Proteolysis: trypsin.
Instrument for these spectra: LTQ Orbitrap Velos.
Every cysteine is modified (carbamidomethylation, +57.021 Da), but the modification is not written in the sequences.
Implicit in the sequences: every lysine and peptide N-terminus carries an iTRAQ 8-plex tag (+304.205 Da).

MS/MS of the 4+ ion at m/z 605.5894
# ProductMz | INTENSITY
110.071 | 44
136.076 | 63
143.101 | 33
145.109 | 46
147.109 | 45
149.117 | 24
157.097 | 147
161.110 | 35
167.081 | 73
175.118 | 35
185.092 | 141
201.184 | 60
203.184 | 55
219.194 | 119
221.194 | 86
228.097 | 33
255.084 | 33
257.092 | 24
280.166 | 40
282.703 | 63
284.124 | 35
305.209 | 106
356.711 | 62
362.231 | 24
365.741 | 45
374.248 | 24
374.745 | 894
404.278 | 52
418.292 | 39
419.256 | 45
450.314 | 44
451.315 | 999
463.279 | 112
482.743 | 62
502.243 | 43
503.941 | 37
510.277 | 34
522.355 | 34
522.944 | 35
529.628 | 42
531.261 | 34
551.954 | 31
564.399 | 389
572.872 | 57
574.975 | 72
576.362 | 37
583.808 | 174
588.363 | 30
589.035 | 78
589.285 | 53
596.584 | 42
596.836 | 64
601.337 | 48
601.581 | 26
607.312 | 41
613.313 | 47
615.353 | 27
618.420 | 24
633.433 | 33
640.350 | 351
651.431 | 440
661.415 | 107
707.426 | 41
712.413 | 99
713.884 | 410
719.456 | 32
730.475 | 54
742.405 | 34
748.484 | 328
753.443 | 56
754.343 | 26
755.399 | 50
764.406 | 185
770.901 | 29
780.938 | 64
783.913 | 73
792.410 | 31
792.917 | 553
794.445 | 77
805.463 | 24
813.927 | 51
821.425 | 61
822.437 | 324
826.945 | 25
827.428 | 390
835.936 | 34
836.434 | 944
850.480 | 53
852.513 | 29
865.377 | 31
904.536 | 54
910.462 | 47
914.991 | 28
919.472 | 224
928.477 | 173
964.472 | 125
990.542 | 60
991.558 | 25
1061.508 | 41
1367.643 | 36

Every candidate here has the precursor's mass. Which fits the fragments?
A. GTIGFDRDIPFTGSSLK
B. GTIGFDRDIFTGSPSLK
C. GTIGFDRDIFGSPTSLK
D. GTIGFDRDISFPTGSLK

B, peptide GTIGFDRDIFTGSPSLK. The number of matched b and y ions is 10 for A, 16 for B, 12 for C and 10 for D.

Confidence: 0.99
Fragment matches: [(451.315, "y1"), (836.434, "b13^2+"), (374.745, "y4^2+"), (792.917, "b12^2+"), (651.431, "y3"), (713.884, "b10^2+"), (827.428, "b13-H2O^2+"), (564.399, "y2"), (640.350, "b9^2+"), (748.484, "y4"), (919.472, "b15-H2O^2+"), (764.406, "b11^2+"), (583.808, "b8^2+"), (928.477, "b15^2+"), (157.097, "int. SP-CO"), (185.092, "int. SP"), (463.279, "b2"), (305.209, "tag ion"), (783.913, "b12-H2O^2+"), (167.081, "int. SP-H2O"), (282.703, "y2^2+"), (730.475, "y4-H2O"), (755.399, "b11-H2O^2+"), (601.337, "precursor-NH3^4+"), (365.741, "y4-H2O^2+"), (576.362, "b3"), (362.231, "b1")]